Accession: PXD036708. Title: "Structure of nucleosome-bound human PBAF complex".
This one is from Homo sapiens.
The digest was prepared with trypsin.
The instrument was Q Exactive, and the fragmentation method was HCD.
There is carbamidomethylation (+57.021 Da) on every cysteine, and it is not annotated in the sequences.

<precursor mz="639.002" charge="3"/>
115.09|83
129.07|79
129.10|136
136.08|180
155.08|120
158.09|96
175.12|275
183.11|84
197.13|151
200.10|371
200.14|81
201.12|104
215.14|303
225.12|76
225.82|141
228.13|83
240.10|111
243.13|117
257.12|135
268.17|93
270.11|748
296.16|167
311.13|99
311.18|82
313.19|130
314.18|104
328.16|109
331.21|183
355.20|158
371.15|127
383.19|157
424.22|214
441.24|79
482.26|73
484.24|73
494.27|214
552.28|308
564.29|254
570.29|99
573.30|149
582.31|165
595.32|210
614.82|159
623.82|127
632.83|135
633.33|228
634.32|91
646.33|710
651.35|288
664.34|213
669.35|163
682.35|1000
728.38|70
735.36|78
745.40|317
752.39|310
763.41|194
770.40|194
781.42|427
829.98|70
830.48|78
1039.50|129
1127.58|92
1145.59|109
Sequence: ELAQQVTPGD[Dehydrated]IVSTYGVR
ID confidence: 75%
Next best: none
Labelled peaks:
115.09|83 = n/a
129.07|79 = n/a
129.10|136 = n/a
136.08|180 = Y immonium
155.08|120 = int(PG)
158.09|96 = y1-17
175.12|275 = y1
183.11|84 = int(VT-18)
197.13|151 = n/a
200.10|371 = int(AQ)
200.14|81 = int(QV-28)
201.12|104 = int(VT)
215.14|303 = a2
225.12|76 = b2-18
225.82|141 = n/a
228.13|83 = int(QV)
240.10|111 = n/a
243.13|117 = b2
257.12|135 = int(QQ)
268.17|93 = n/a
270.11|748 = n/a
296.16|167 = b3-18
311.13|99 = n/a
311.18|82 = n/a
313.19|130 = int(LAQ)
314.18|104 = y3-17
328.16|109 = int(AQQ)
331.21|183 = y3
355.20|158 = int(VTPG)
371.15|127 = n/a
383.19|157 = n/a
424.22|214 = b4-18
441.24|79 = int(LAQQ)
482.26|73 = n/a
484.24|73 = n/a
494.27|214 = y4
552.28|308 = b5-18
564.29|254 = y11-18^2
570.29|99 = b5
573.30|149 = y11^2
582.31|165 = n/a
595.32|210 = y5
614.82|159 = y12-18^2
623.82|127 = y12^2
632.83|135 = n/a
633.33|228 = precursor-17^3
634.32|91 = n/a
646.33|710 = n/a
651.35|288 = b6-18
664.34|213 = y6-18
669.35|163 = b6
682.35|1000 = y6
728.38|70 = y14-18^2
735.36|78 = n/a
745.40|317 = n/a
752.39|310 = b7-18
763.41|194 = y7-18
770.40|194 = b7
781.42|427 = y7
829.98|70 = n/a
830.48|78 = n/a
1039.50|129 = n/a
1127.58|92 = y11-18
1145.59|109 = y11